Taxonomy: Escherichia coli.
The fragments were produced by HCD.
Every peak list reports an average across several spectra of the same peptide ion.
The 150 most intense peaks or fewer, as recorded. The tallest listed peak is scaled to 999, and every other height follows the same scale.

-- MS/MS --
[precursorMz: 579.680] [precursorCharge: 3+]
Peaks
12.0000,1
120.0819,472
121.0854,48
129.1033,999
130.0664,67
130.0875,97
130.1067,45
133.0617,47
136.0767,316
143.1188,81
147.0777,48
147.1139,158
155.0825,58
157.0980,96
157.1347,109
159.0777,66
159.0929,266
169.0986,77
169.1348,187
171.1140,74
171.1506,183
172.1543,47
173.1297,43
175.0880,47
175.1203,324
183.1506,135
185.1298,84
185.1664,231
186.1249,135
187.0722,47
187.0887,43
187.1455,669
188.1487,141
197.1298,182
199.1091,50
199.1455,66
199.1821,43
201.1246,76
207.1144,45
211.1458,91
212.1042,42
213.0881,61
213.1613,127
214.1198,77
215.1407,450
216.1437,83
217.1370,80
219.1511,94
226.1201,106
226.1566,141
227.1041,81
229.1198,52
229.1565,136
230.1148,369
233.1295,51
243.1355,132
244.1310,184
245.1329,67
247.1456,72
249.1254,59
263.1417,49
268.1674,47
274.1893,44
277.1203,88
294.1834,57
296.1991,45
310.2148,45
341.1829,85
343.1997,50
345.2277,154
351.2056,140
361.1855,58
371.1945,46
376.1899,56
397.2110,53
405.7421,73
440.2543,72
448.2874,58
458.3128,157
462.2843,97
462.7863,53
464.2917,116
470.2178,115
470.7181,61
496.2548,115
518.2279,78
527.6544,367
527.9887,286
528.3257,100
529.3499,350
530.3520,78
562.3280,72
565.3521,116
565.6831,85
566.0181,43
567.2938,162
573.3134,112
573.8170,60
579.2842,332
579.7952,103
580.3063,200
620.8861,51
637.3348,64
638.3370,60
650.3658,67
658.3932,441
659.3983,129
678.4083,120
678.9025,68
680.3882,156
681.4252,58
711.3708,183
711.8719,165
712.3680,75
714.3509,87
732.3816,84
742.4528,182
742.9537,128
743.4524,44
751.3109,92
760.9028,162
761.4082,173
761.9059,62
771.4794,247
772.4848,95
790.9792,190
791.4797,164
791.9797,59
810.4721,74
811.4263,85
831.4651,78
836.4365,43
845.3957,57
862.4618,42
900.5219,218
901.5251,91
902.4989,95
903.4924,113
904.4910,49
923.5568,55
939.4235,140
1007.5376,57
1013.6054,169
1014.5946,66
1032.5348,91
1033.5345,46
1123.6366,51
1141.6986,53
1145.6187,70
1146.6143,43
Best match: (carb)-LPKDVKIEIEAIAVR
Est. probability: 85%
Next best: (carb)-LPKDVKLEIEAIAVR (prob. 10%)
Elemental formula: C78H137N21O23; Order not fixed by the main ion series: none
What each peak is, taking the likeliest candidate: a1 = 129.1033, y6 = 658.3932, y14+++ = 527.6544, y5 = 529.3499, y1 = 175.1203, y14+++ 13C = 527.9887, y7 = 771.4794, y8 = 900.5219, y14++ = 790.9792, y13++ = 742.4528, y9 = 1013.6054, y14++ 13C = 791.4797, y4 = 458.3128, y3 = 345.2277, a2 = 226.1566, y6 13C = 659.3983, y13++ 13C = 742.9537, y12++ = 678.4083, y14+++ 13C2 = 528.3257, b1 = 157.0980, y7 13C = 772.4848, y8 13C = 901.5251, internal-PKD = 341.1829, y5 13C = 530.3520, internal-PKDV = 440.2543, y12++ 13C = 678.9025, y9 13C = 1014.5946, y14++ 13C2 = 791.9797, internal-PKDVKI = 681.4252, y10 = 1141.6986, y11++ = 620.8861, internal-KDV = 343.1997, a1 13C = 130.1067, y2 = 274.1893, y13++ 13C2 = 743.4524